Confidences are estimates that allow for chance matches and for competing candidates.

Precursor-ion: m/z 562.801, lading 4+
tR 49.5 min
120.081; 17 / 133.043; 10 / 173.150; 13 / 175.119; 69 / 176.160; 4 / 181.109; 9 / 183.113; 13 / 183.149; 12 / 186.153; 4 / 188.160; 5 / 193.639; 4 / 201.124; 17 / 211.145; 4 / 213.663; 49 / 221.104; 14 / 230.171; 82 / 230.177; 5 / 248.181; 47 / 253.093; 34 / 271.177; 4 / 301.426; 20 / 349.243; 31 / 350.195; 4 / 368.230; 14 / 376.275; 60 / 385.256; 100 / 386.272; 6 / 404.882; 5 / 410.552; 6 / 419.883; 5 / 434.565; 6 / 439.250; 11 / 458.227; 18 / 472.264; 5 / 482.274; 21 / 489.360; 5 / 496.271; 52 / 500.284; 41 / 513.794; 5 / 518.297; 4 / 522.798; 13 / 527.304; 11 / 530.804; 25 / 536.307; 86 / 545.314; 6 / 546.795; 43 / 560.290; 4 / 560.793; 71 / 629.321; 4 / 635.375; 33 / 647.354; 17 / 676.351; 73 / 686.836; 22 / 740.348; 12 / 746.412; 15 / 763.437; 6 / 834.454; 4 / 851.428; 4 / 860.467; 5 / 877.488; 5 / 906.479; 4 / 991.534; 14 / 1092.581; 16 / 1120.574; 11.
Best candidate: [TMT6plex]-RMFVNNEHDLQVC[Carbamidomethyl]K[TMT6plex], 0.99
Modified residues: a TMT 6/10/11-plex tag on the N-terminus, carbamidomethylation on C13 and a TMT 6/10/11-plex tag on K14; Molecular formula: C91[13C]8H160N26[15N]2O27S2; Calculated monoisotopic mass: 2247.1658 Da; Matched intensity: 44%; Bond coverage: 9 of 13; From protein: AP2-associated protein kinase 1 (Aak1, Q3UHJ0); Protein positions: 75-88; Neutral mass: 2247.175 Da
Ion assignments:
  120.081 immonium F
  133.043 immonium C(cam)
  193.639 b_1^2
  230.171 whole tag
  376.275 y_1
  386.272 b_1
  419.883 b_8^3
  439.250 b_5^2
  458.227 b_9^3
  496.271 b_6^2
  500.284 b_2-NH3
  518.297 y_2-H2O
  536.307 y_2
  560.793 b_7^2
  629.321 b_8^2
  635.375 y_3
  647.354 b_3-NH3
  686.836 b_9^2
  860.467 b_5-NH3
  877.488 b_5
  991.534 b_6
  1092.581 a_7
  1120.574 b_7

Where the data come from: The sample was prepared from Mus musculus. The sample: run type: fraction series; material: hippocampus; time: 12 months of age; extract: RIPA-insoluble fraction (8 M urea, 2% SDS); tmt mix: wild type and N40K transgenic; fraction: 15. Protease used: trypsin. Instrument = Q Exactive HF; fragmentation = HCD.